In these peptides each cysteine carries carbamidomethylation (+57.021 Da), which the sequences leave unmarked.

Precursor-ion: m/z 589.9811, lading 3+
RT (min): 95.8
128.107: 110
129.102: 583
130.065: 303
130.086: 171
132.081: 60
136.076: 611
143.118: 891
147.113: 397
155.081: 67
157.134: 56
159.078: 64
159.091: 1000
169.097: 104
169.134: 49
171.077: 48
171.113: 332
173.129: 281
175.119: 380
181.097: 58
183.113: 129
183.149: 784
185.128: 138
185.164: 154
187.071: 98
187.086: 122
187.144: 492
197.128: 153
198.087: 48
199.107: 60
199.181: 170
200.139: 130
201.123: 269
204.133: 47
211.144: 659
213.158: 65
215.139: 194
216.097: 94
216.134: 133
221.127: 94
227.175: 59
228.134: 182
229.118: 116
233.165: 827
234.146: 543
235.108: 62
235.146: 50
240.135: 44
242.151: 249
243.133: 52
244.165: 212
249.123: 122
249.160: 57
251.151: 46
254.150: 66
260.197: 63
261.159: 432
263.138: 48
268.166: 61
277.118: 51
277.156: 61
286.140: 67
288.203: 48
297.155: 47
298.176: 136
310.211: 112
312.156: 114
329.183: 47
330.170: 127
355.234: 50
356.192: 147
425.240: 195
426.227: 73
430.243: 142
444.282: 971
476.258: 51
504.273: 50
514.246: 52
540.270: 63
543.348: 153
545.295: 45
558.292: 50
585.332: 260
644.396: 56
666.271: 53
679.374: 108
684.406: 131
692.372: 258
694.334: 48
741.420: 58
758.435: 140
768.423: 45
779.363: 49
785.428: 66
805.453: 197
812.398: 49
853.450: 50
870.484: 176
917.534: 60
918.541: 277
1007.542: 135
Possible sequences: {"GLPLVDDGGWNTVPISK": 0.99}
Mods: none
Theoretical neutral mass: 1766.9203 Da
Precursor error: +0.7 ppm
Intensity explained: 33%
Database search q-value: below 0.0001
Protein: Eukaryotic translation initiation factor 4 gamma 1 (EIF4G1, Q04637)
Protein positions: 1043-1059
Measured neutral mass: 1766.921 Da
Order not fixed by the main ion series: G1-L2, L4-W10, P14-I15
Identified fragments: 147.113 [y1 +K] | 234.146 [y2 +S] | 444.282 [y4 +PI] | 543.348 [y5 +V] | 644.396 [y6 +T] | 758.435 [y7 +N] | 171.113 [b2 +GL] | 268.166 [b3 +P] | 129.102 [y1-H2O] | 130.086 [y1-NH3] | 216.134 [y2-H2O] | 741.420 [y7-NH3] | 143.118 [a2] | 298.176 [int(TVP)] | 310.211 [int(PLV)] | 425.240 [int(PLVD)] | 540.270 [int(PLVDD)] | 159.091 [immonium W]

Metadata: Origin (species): Homo sapiens. Digestion protease: trypsin. Instrument and fragmentation method: Q Exactive, HCD.